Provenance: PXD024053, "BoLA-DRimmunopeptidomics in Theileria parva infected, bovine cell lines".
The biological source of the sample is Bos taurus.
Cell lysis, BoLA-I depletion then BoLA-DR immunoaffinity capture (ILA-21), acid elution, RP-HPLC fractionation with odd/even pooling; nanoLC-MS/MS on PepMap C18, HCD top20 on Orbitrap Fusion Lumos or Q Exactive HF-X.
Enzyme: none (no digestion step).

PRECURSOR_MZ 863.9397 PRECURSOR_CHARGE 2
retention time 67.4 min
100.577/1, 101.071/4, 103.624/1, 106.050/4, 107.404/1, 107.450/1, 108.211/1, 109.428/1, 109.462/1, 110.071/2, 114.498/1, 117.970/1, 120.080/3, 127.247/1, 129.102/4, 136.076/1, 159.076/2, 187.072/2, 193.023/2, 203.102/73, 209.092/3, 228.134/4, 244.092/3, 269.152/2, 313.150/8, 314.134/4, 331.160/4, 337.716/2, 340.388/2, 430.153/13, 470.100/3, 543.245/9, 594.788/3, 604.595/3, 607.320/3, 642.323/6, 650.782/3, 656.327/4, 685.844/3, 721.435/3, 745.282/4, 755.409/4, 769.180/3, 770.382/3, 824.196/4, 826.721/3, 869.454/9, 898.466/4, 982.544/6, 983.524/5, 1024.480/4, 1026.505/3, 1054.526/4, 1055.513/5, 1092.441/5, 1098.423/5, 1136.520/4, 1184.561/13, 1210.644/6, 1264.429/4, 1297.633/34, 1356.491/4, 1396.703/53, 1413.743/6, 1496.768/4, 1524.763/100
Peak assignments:
106.050  y1+ +S
203.102  y2+ +P
331.160  y3+ +Q
187.072  b2+ +DA
430.153  b4+ +QD
543.245  b5+ +I
656.327  b6+ +I
1055.513  b9+ +VYH
1184.561  b10+ +E
1297.633  b11+ +L
1396.703  b12+ +V
1524.763  b13+ +Q
313.150  y3-H2O+
314.134  y3-NH3+
1054.526  y9-NH3+
159.076  a2+
1496.768  a13+
228.134  internal-VQ
244.092  internal-QD
101.071  imm(Q)
110.071  imm(H)
136.076  imm(Y)
What it could be:
#1 DAQDIIVYHELVQPS (prob. 99%)
PTMs: none
Precursor mass error: +4.3 ppm
Measured neutral mass: 1725.865 Da
Stretches of unproven order: D1-A2, Q3-D4, V7-H9